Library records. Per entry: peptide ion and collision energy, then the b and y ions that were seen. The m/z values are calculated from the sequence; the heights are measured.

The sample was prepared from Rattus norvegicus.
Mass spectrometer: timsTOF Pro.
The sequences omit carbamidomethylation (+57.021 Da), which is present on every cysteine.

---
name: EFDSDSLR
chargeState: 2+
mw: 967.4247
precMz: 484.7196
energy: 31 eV
MZ: [490.262, 692.321, 577.294, 839.389, 375.235]
rel: [100, 92, 47, 36, 34]
ion: ["y4", "y6", "y5", "y7", "y3"]

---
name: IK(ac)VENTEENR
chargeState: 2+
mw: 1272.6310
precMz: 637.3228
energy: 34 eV
MZ: [990.449, 891.380, 762.338, 284.197, 512.308, 383.265, 1160.554, 648.295, 289.162, 727.398, 547.247, 626.351, 1099.527, 985.484, 418.204, 856.441]
rel: [100, 84, 61, 60, 49, 24, 23, 22, 22, 20, 19, 19, 15, 14, 8, 8]
ion: ["y8", "y7", "y6", "b2", "b4", "b3", "y9", "y5", "y2", "b6", "y4", "b5", "b9", "b8", "y3", "b7"]

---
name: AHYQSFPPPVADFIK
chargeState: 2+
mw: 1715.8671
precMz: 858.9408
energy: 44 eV
MZ: [734.326, 500.225, 372.167, 831.378, 886.503, 983.556, 593.329, 1130.625]
rel: [100, 92, 74, 65, 64, 47, 34, 24]
ion: ["b6", "b4", "b3", "b7", "y8", "y9", "y5", "y10"]

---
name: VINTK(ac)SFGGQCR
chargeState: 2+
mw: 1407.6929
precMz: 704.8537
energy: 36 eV
MZ: [463.208, 811.352, 577.251, 724.320, 335.150, 520.230, 327.203, 598.356, 981.457, 1309.632, 428.250, 1196.548, 685.388, 832.456, 1234.589, 1082.505]
rel: [100, 80, 62, 59, 54, 49, 46, 43, 41, 36, 31, 31, 15, 15, 14, 6]
ion: ["y3", "y7", "y5", "y6", "y2", "y4", "b3", "b5", "y8", "y11", "b4", "y10", "b6", "b7", "b11", "y9"]

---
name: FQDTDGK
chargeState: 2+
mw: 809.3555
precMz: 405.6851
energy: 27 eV
MZ: [319.161, 535.236, 607.236, 276.134, 663.294, 420.209, 664.257]
rel: [100, 88, 76, 61, 61, 57, 38]
ion: ["y3", "y5", "b5", "b2", "y6", "y4", "b6"]

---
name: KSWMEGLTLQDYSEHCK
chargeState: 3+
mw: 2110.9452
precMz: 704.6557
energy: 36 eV
MZ: [645.313, 790.357, 469.687, 523.771, 307.143, 660.277, 823.340, 933.450, 938.367, 725.835, 444.202, 662.297, 360.163, 832.402, 855.877, 719.318, 1046.534, 1066.426, 1174.593, 1179.510, 1289.620]
rel: [100, 95, 89, 86, 84, 80, 73, 63, 62, 61, 57, 51, 47, 42, 41, 40, 37, 28, 17, 17, 10]
ion: ["b11^2", "y13^2", "y7^2", "b9^2", "y2", "y5", "y6", "b8", "y7", "y12^2", "y3", "b5", "b6^2", "b7", "y14^2", "b6", "b9", "y8", "b10", "y9", "b11"]

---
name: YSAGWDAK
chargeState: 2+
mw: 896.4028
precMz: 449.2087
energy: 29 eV
MZ: [734.347, 647.315, 519.256, 576.278, 218.150, 333.177, 680.267]
rel: [100, 53, 46, 43, 24, 24, 19]
ion: ["y7", "y6", "y4", "y5", "y2", "y3", "b6"]

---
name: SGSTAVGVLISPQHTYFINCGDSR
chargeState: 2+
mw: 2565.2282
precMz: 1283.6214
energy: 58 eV
MZ: [772.420, 1197.647, 1232.536, 708.273, 404.178, 968.425, 560.267]
rel: [100, 97, 88, 87, 78, 70, 18]
ion: ["b9", "b13", "y10", "y6", "b5", "y8", "b7"]

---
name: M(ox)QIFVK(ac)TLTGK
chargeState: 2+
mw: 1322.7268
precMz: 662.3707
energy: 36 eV
MZ: [935.556, 389.185, 689.419, 276.101, 788.488, 305.182, 1048.640, 519.314, 536.254, 204.134, 635.322, 418.266, 1176.699, 906.475, 805.428, 1019.559]
rel: [100, 78, 75, 59, 54, 39, 36, 36, 31, 20, 16, 16, 14, 11, 10, 3]
ion: ["y8", "b3", "y6", "b2", "y7", "y3", "y9", "y5", "b4", "y2", "b5", "y4", "y10", "b7", "b6", "b8"]

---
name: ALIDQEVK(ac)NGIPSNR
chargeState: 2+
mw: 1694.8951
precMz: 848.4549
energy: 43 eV
MZ: [473.247, 298.213, 586.331, 289.162, 1283.670, 413.239, 643.352, 1223.663, 757.395, 1155.612, 927.501, 541.298, 769.409, 1026.569, 1110.579, 670.341, 1053.557, 376.194, 939.515, 1398.697]
rel: [100, 28, 26, 21, 20, 20, 19, 19, 19, 18, 17, 17, 17, 17, 17, 16, 15, 14, 13, 10]
ion: ["y4", "b3", "y5", "y2", "y11", "b4", "y6", "b11", "y7", "y10", "y8", "b5", "b7", "y9", "b10", "b6", "b9", "y3", "b8", "y12"]

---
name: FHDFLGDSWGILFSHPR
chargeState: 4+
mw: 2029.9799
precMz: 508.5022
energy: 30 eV
MZ: [756.415, 832.362, 660.314, 400.162, 547.230, 717.336, 643.331, 409.231, 496.263]
rel: [100, 72, 69, 68, 61, 52, 38, 33, 29]
ion: ["y6", "b7", "b5", "b3", "b4", "b6", "y5", "y3", "y4"]